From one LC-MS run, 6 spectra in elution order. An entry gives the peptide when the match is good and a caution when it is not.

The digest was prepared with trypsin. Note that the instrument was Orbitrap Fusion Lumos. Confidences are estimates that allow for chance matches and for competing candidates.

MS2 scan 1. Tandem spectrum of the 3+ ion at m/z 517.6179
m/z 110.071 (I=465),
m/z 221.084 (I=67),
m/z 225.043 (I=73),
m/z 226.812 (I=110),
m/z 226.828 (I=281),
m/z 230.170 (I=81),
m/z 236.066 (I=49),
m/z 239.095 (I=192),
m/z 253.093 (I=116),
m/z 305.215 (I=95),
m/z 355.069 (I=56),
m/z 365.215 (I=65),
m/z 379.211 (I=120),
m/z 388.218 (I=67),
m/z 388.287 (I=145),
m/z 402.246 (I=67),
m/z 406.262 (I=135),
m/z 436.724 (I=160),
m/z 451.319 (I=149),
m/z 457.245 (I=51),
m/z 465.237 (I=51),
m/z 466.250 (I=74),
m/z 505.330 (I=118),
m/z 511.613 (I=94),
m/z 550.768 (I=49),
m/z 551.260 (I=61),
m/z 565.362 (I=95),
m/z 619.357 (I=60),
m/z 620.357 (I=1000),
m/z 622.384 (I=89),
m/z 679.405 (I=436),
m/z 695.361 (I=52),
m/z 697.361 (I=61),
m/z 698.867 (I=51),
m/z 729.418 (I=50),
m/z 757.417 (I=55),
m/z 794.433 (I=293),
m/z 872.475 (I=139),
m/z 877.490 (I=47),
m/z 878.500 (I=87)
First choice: (+304.21)-TVDHN(+0.98)GGNK(+304.21) (0.99)
PTMs: a TMTpro tag on the N-terminus, deamidation on N5 and a TMTpro tag on K9 | Molecular formula: C53[13C]14H109N15[15N]4O22 | Observed mass: 1549.832 Da
Peak assignments:
m/z 110.071 (I=465) immonium H,
m/z 221.084 (I=67) unassigned,
m/z 225.043 (I=73) unassigned,
m/z 226.812 (I=110) unassigned,
m/z 226.828 (I=281) unassigned,
m/z 230.170 (I=81) unassigned,
m/z 236.066 (I=49) unassigned,
m/z 239.095 (I=192) unassigned,
m/z 253.093 (I=116) internal DH,
m/z 305.215 (I=95) whole tag,
m/z 355.069 (I=56) unassigned,
m/z 365.215 (I=65) unassigned,
m/z 379.211 (I=120) b4^2,
m/z 388.218 (I=67) unassigned,
m/z 388.287 (I=145) unassigned,
m/z 402.246 (I=67) unassigned,
m/z 406.262 (I=135) b1,
m/z 436.724 (I=160) b5^2,
m/z 451.319 (I=149) y1,
m/z 457.245 (I=51) unassigned,
m/z 465.237 (I=51) b6^2,
m/z 466.250 (I=74) y6^2,
m/z 505.330 (I=118) b2,
m/z 511.613 (I=94) parent-H2O^3,
m/z 550.768 (I=49) b8^2,
m/z 551.260 (I=61) unassigned,
m/z 565.362 (I=95) y2,
m/z 619.357 (I=60) unassigned,
m/z 620.357 (I=1000) b3,
m/z 622.384 (I=89) y3,
m/z 679.405 (I=436) y4,
m/z 695.361 (I=52) unassigned,
m/z 697.361 (I=61) unassigned,
m/z 698.867 (I=51) unassigned,
m/z 729.418 (I=50) a4,
m/z 757.417 (I=55) b4,
m/z 794.433 (I=293) y5,
m/z 872.475 (I=139) unassigned,
m/z 877.490 (I=47) unassigned,
m/z 878.500 (I=87) unassigned

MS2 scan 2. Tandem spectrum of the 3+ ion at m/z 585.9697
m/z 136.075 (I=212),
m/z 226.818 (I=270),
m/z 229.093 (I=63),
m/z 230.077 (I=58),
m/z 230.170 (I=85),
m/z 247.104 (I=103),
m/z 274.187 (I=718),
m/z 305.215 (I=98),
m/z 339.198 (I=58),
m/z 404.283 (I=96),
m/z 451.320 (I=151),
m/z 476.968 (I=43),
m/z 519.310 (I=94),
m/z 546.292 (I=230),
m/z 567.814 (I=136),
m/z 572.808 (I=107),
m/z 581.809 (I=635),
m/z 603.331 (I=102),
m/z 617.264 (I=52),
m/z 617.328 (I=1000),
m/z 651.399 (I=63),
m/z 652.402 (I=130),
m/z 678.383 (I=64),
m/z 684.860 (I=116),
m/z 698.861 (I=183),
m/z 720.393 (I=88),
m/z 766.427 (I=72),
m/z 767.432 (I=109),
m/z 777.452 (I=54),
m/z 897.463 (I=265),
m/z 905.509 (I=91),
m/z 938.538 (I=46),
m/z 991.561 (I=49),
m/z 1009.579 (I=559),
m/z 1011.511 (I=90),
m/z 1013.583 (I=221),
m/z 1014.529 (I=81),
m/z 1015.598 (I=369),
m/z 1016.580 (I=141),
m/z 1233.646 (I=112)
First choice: (+304.21)-RTDAQNTAAYIGNG (0.90)
PTMs: a TMTpro tag on the N-terminus | Molecular formula: C67[13C]7H119N21[15N]2O26 | Observed mass: 1754.887 Da | Specificity: one end was not made by the enzyme
Peak assignments:
m/z 136.075 (I=212) immonium Y,
m/z 226.818 (I=270) unassigned,
m/z 229.093 (I=63) y3-H2O,
m/z 230.077 (I=58) y3-NH3,
m/z 230.170 (I=85) unassigned,
m/z 247.104 (I=103) y3,
m/z 274.187 (I=718) unassigned,
m/z 305.215 (I=98) whole tag,
m/z 339.198 (I=58) b3^2,
m/z 404.283 (I=96) unassigned,
m/z 451.320 (I=151) unassigned,
m/z 476.968 (I=43) unassigned,
m/z 519.310 (I=94) unassigned,
m/z 546.292 (I=230) b7^2,
m/z 567.814 (I=136) unassigned,
m/z 572.808 (I=107) b8-H2O^2,
m/z 581.809 (I=635) b8^2,
m/z 603.331 (I=102) unassigned,
m/z 617.264 (I=52) unassigned,
m/z 617.328 (I=1000) b9^2,
m/z 651.399 (I=63) unassigned,
m/z 652.402 (I=130) unassigned,
m/z 678.383 (I=64) unassigned,
m/z 684.860 (I=116) unassigned,
m/z 698.861 (I=183) b10^2,
m/z 720.393 (I=88) unassigned,
m/z 766.427 (I=72) unassigned,
m/z 767.432 (I=109) unassigned,
m/z 777.452 (I=54) unassigned,
m/z 897.463 (I=265) unassigned,
m/z 905.509 (I=91) unassigned,
m/z 938.538 (I=46) unassigned,
m/z 991.561 (I=49) unassigned,
m/z 1009.579 (I=559) unassigned,
m/z 1011.511 (I=90) unassigned,
m/z 1013.583 (I=221) unassigned,
m/z 1014.529 (I=81) unassigned,
m/z 1015.598 (I=369) unassigned,
m/z 1016.580 (I=141) unassigned,
m/z 1233.646 (I=112) b9

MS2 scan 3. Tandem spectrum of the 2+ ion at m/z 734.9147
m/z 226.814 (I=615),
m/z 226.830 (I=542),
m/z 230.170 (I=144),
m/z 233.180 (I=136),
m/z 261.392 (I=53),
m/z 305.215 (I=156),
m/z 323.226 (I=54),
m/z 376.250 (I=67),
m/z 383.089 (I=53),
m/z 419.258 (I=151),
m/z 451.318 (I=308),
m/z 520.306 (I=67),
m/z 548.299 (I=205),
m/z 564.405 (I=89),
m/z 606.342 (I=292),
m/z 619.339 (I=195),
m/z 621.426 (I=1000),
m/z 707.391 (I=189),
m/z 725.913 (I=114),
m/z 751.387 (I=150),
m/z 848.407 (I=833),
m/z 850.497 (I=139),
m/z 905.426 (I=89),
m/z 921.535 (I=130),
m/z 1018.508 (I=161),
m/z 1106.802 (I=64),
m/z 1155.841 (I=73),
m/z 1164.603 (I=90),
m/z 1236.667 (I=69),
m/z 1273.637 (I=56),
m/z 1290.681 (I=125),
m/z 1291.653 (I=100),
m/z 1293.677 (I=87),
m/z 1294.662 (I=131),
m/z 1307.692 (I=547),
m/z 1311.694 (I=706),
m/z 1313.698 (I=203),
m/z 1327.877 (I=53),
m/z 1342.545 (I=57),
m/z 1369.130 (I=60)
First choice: (+304.21)-NEANN(+0.98)GLK(+304.21) (0.99)
PTMs: a TMTpro tag on the N-terminus, deamidation on N5 and a TMTpro tag on K8 | Molecular formula: C50[13C]14H107N13[15N]4O21 | Observed mass: 1467.815 Da
Peak assignments:
m/z 226.814 (I=615) unassigned,
m/z 226.830 (I=542) unassigned,
m/z 230.170 (I=144) unassigned,
m/z 233.180 (I=136) unassigned,
m/z 261.392 (I=53) unassigned,
m/z 305.215 (I=156) whole tag,
m/z 323.226 (I=54) unassigned,
m/z 376.250 (I=67) unassigned,
m/z 383.089 (I=53) unassigned,
m/z 419.258 (I=151) b1,
m/z 451.318 (I=308) y1,
m/z 520.306 (I=67) a2,
m/z 548.299 (I=205) b2,
m/z 564.405 (I=89) y2,
m/z 606.342 (I=292) unassigned,
m/z 619.339 (I=195) b3,
m/z 621.426 (I=1000) y3,
m/z 707.391 (I=189) unassigned,
m/z 725.913 (I=114) parent-H2O^2,
m/z 751.387 (I=150) unassigned,
m/z 848.407 (I=833) b5,
m/z 850.497 (I=139) y5,
m/z 905.426 (I=89) b6,
m/z 921.535 (I=130) y6,
m/z 1018.508 (I=161) b7,
m/z 1106.802 (I=64) unassigned,
m/z 1155.841 (I=73) unassigned,
m/z 1164.603 (I=90) unassigned,
m/z 1236.667 (I=69) unassigned,
m/z 1273.637 (I=56) unassigned,
m/z 1290.681 (I=125) unassigned,
m/z 1291.653 (I=100) unassigned,
m/z 1293.677 (I=87) unassigned,
m/z 1294.662 (I=131) unassigned,
m/z 1307.692 (I=547) unassigned,
m/z 1311.694 (I=706) unassigned,
m/z 1313.698 (I=203) unassigned,
m/z 1327.877 (I=53) unassigned,
m/z 1342.545 (I=57) unassigned,
m/z 1369.130 (I=60) unassigned

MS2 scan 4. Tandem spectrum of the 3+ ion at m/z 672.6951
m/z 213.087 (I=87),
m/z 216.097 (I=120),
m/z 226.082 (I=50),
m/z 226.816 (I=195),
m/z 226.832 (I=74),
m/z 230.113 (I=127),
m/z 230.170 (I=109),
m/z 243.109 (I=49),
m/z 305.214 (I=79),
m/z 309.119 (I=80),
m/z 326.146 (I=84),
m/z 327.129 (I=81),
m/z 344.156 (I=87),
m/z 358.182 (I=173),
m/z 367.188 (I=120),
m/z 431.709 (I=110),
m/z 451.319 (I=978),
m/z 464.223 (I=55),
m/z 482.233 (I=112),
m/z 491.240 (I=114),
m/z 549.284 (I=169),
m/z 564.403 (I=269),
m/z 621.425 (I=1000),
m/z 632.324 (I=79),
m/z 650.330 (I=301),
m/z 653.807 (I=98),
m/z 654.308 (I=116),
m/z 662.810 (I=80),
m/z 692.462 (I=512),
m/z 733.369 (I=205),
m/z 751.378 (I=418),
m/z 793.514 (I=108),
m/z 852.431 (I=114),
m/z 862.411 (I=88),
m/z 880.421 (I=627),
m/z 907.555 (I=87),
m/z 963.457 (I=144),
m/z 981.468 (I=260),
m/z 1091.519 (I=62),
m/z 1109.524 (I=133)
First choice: (+304.21)-S(+27.99)ETTETQNTAGLK(+304.21) (0.85)
PTMs: a TMTpro tag on the N-terminus, formylation on S1 and a TMTpro tag on K13 | Molecular formula: C72[13C]14H144N18[15N]4O32 | Observed mass: 2015.063 Da
Peak assignments:
m/z 213.087 (I=87) unassigned,
m/z 216.097 (I=120) internal NT,
m/z 226.082 (I=50) unassigned,
m/z 226.816 (I=195) unassigned,
m/z 226.832 (I=74) unassigned,
m/z 230.113 (I=127) internal TQ,
m/z 230.170 (I=109) unassigned,
m/z 243.109 (I=49) internal QN,
m/z 305.214 (I=79) whole tag,
m/z 309.119 (I=80) unassigned,
m/z 326.146 (I=84) internal TQN-H2O,
m/z 327.129 (I=81) unassigned,
m/z 344.156 (I=87) internal TQN,
m/z 358.182 (I=173) unassigned,
m/z 367.188 (I=120) unassigned,
m/z 431.709 (I=110) unassigned,
m/z 451.319 (I=978) y1,
m/z 464.223 (I=55) unassigned,
m/z 482.233 (I=112) unassigned,
m/z 491.240 (I=114) unassigned,
m/z 549.284 (I=169) b2,
m/z 564.403 (I=269) y2,
m/z 621.425 (I=1000) y3,
m/z 632.324 (I=79) b3-H2O,
m/z 650.330 (I=301) b3,
m/z 653.807 (I=98) unassigned,
m/z 654.308 (I=116) unassigned,
m/z 662.810 (I=80) unassigned,
m/z 692.462 (I=512) y4,
m/z 733.369 (I=205) b4-H2O,
m/z 751.378 (I=418) b4,
m/z 793.514 (I=108) y5,
m/z 852.431 (I=114) a5,
m/z 862.411 (I=88) b5-H2O,
m/z 880.421 (I=627) b5,
m/z 907.555 (I=87) y6,
m/z 963.457 (I=144) b6-H2O,
m/z 981.468 (I=260) b6,
m/z 1091.519 (I=62) b7-H2O,
m/z 1109.524 (I=133) b7

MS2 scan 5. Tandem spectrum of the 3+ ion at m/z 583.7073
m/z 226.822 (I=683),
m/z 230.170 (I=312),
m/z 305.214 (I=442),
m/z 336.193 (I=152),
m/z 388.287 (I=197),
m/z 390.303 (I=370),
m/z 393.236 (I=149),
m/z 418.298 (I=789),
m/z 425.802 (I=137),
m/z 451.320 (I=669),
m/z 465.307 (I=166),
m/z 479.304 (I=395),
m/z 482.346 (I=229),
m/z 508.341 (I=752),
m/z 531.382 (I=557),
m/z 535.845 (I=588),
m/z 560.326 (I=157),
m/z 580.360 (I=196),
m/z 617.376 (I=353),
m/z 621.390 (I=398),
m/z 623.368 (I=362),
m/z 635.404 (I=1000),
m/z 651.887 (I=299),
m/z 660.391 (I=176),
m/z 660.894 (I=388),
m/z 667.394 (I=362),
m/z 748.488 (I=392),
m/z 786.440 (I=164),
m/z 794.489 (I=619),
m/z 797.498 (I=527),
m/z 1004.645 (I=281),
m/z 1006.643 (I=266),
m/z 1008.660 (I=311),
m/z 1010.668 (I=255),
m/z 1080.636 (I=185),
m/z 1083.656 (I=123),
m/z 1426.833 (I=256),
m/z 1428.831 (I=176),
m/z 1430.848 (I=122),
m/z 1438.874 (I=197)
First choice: (+304.21)-LK(+304.21)LYN(+0.98)GK(+304.21) (0.99)
PTMs: a TMTpro tag on the N-terminus, a TMTpro tag on K2, deamidation on N5 and a TMTpro tag on K7 | Molecular formula: C63[13C]21H140N12[15N]6O20 | Observed mass: 1748.100 Da
Peak assignments:
m/z 226.822 (I=683) unassigned,
m/z 230.170 (I=312) unassigned,
m/z 305.214 (I=442) whole tag,
m/z 336.193 (I=152) unassigned,
m/z 388.287 (I=197) unassigned,
m/z 390.303 (I=370) a1,
m/z 393.236 (I=149) unassigned,
m/z 418.298 (I=789) b1,
m/z 425.802 (I=137) b2^2,
m/z 451.320 (I=669) y1,
m/z 465.307 (I=166) unassigned,
m/z 479.304 (I=395) unassigned,
m/z 482.346 (I=229) b3^2,
m/z 508.341 (I=752) y2,
m/z 531.382 (I=557) unassigned,
m/z 535.845 (I=588) unassigned,
m/z 560.326 (I=157) unassigned,
m/z 580.360 (I=196) unassigned,
m/z 617.376 (I=353) unassigned,
m/z 621.390 (I=398) b5^2,
m/z 623.368 (I=362) y3,
m/z 635.404 (I=1000) unassigned,
m/z 651.887 (I=299) unassigned,
m/z 660.391 (I=176) unassigned,
m/z 660.894 (I=388) unassigned,
m/z 667.394 (I=362) unassigned,
m/z 748.488 (I=392) unassigned,
m/z 786.440 (I=164) unassigned,
m/z 794.489 (I=619) unassigned,
m/z 797.498 (I=527) unassigned,
m/z 1004.645 (I=281) unassigned,
m/z 1006.643 (I=266) unassigned,
m/z 1008.660 (I=311) unassigned,
m/z 1010.668 (I=255) unassigned,
m/z 1080.636 (I=185) unassigned,
m/z 1083.656 (I=123) unassigned,
m/z 1426.833 (I=256) unassigned,
m/z 1428.831 (I=176) unassigned,
m/z 1430.848 (I=122) unassigned,
m/z 1438.874 (I=197) unassigned

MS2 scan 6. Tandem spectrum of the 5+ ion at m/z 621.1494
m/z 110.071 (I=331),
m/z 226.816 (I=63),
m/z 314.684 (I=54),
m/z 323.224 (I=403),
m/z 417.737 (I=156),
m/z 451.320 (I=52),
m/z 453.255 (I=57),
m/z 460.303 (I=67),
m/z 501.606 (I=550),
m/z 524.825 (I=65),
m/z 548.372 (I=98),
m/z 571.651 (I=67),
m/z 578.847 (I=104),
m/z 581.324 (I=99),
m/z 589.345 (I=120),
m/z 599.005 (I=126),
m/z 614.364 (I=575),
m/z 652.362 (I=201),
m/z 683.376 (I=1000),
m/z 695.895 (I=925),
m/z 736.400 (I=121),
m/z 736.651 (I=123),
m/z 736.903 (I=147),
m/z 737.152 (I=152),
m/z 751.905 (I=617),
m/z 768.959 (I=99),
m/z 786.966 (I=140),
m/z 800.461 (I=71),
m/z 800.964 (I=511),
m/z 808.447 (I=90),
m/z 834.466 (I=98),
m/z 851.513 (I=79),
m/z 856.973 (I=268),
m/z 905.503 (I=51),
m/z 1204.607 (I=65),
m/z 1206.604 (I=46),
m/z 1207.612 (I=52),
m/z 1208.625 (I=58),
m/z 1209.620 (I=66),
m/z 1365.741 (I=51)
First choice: no reliable match
Observed mass: 3100.711 Da